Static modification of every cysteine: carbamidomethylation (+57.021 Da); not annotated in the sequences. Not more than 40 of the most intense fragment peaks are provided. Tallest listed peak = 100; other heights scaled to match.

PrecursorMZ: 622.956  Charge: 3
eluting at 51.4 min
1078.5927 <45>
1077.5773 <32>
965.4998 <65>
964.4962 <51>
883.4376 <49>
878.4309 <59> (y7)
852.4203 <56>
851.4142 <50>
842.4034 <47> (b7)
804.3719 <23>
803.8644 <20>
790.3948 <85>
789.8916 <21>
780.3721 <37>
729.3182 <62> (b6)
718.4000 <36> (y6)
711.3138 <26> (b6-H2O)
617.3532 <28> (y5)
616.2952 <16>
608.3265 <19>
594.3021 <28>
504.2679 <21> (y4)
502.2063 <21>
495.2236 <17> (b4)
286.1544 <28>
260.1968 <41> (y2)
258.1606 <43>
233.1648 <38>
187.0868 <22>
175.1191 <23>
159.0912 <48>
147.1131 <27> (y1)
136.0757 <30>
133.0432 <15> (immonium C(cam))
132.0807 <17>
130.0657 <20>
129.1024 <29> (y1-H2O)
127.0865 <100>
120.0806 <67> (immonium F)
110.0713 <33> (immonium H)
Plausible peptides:
  IDHESFLM[Oxidation]CTIEDLK | probable
Mods: oxidation on M8
Monoisotopic mass: 1865.8539 Da
Share of listed intensity explained: 34%
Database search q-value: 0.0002
Order not shown by the fragments: I1-E4, S5-F6, E12-D13

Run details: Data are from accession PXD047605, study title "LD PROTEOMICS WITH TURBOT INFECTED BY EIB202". Material from Scophthalmus maximus was analysed. Sample conditions: material: liver lipid droplets; time: 48 hours post-injection; treatment: PBS injection (control). Proteins were digested with trypsin. Acquisition: HCD on Q Exactive HF.